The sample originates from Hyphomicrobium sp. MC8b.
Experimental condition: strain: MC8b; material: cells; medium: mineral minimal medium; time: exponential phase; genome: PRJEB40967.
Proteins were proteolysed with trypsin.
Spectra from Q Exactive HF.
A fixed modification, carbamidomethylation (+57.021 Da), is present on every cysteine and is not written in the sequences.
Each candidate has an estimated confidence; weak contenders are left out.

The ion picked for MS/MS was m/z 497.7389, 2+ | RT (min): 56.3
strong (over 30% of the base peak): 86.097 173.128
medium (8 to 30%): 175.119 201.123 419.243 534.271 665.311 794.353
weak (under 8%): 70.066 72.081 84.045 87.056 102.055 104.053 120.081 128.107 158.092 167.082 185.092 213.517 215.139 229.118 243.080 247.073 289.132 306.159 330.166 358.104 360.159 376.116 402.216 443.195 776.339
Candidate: SLEMDIMR (0.99)
Modified residues: none
Chemical formula: C40H71N11O14S2
Explained intensity: 91%
Explained peaks: 84.045 imm. E-H2O; 86.097 imm. L/I; 102.055 imm. E; 104.053 imm. M; 158.092 y1-NH3; 173.128 a2; 175.119 y1; 201.123 b2; 229.118 DI internal; 247.073 MD internal; 289.132 y2-NH3; 306.159 y2; 330.166 b3; 358.104 EMD-H2O internal; 360.159 MDI internal; 376.116 EMD internal; 402.216 y3-NH3; 419.243 y3; 443.195 b4-H2O; 534.271 y4; 665.311 y5; 776.339 y6-H2O; 794.353 y6